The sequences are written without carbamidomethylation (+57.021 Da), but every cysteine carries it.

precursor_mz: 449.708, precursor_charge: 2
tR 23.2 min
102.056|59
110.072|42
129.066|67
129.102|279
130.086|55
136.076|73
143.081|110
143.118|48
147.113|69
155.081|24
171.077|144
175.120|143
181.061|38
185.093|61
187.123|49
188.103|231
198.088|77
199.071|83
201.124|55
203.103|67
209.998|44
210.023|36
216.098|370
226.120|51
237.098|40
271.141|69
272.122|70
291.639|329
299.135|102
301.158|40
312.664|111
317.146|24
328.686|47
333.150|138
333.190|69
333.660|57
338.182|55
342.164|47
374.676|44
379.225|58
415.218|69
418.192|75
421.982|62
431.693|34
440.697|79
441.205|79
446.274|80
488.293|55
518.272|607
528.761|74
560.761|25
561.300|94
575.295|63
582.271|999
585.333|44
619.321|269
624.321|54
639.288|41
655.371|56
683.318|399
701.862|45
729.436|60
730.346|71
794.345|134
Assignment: NTTPM[Oxidation]YR (strong, 90%)
PTMs: oxidation on M5
Molecular formula: C37H59N11O13S
Calculated mass: 897.4015 Da
Explained intensity: 55%
Cleavages seen: 4 of 6
Taxon: Homo sapiens
Order not fixed by the main ion series: N1-T2, P4-M5
Assigned peaks:
136.076: imm. Y
175.120: y1
185.093: TT-H2O internal
188.103: a2
198.088: b2-H2O
199.071: b2-NH3
203.103: TT internal
216.098: b2
291.639: y4++
299.135: b3-H2O
317.146: b3
338.182: y2
342.164: y5++
518.272: y4-CH4SO
582.271: y4
619.321: y5-CH4SO
683.318: y5

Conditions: The biological source of the sample is Homo sapiens. Recorded for this sample: material: cultured breast cancer cells. Digestion protease: trypsin. These are HCD spectra.